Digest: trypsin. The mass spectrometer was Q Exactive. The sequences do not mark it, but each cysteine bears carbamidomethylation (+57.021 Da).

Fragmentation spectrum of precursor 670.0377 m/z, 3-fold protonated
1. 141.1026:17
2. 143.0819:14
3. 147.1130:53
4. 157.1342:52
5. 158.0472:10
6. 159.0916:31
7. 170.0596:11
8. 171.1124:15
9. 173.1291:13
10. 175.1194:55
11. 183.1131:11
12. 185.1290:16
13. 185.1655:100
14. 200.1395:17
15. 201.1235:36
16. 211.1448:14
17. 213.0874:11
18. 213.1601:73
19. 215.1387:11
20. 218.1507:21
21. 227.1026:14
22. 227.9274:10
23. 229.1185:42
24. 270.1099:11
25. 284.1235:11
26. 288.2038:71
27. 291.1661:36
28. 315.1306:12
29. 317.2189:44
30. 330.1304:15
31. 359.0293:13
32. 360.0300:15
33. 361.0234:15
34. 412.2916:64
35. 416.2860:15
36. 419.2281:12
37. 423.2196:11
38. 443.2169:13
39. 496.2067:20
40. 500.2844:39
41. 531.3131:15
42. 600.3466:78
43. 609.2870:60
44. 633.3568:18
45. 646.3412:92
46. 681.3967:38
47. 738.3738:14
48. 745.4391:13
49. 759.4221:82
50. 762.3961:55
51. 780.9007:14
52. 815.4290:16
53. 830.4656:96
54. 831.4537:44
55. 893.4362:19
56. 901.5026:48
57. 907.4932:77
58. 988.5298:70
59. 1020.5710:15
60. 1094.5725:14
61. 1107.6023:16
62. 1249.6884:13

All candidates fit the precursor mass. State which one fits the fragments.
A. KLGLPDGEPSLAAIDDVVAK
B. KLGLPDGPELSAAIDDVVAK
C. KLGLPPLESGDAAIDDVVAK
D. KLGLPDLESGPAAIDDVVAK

The answer is B.

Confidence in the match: 99%
Assignments:
141.1026	b3-H2O²⁺
143.0819	AA internal
147.1130	y1
157.1342	AI-CO internal
171.1124	LG internal
185.1290	AI internal
200.1395	y2-H2O
201.1235	y2-NH3
211.1448	LP internal
213.0874	PD internal
218.1507	y2
227.1026	PE internal
229.1185	ID internal
270.1099	PDG internal
284.1235	GPE internal
317.2189	y3
330.1304	DDV internal
412.2916	b4
416.2860	y4
443.2169	IDDV internal
496.2067	PDGPE internal
531.3131	y5
609.2870	PDGPEL internal
646.3412	y6
681.3967	b7
759.4221	y7
830.4656	y8
901.5026	y9
907.4932	b9
988.5298	y10
1020.5710	b10
1107.6023	b11
1249.6884	b13